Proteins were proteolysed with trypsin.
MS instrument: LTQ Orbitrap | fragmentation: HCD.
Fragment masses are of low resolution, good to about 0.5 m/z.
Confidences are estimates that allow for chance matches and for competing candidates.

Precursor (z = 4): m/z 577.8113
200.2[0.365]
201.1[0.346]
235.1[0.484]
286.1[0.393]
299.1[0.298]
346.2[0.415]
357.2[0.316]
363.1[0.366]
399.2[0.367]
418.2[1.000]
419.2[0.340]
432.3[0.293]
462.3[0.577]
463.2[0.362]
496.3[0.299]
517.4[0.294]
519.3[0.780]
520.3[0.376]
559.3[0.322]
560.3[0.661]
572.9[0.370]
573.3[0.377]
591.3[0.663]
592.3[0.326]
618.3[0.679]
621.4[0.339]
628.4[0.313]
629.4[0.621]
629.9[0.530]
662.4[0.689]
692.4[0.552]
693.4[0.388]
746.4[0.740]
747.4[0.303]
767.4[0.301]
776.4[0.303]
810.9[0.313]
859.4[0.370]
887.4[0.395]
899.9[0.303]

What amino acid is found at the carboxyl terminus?
That is lysine (K).

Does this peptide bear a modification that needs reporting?
Yes, the peptide has oxidation on M9.

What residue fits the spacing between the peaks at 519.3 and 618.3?
The peaks are 99.0 apart, matching valine (V) with residue mass 99.1.

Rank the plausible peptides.
KAYVEANQM[+15.9949]LGDLIKVTPSSK
Est. probability: 0.99

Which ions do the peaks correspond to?
200.2 b2
418.2 y4
419.2 y4 M+1
462.3 b4
517.4 b9-H2O^2
519.3 y5
572.9 y11^2
591.3 b5
592.3 b5 M+1
618.3 y6
629.4 y12^2
662.4 b6
746.4 y7
747.4 y7 M+1
776.4 b7
859.4 y16^2 or y8

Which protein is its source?
Pyruvate carboxylase, mitochondrial (PC, P11498), residues 892 to 912.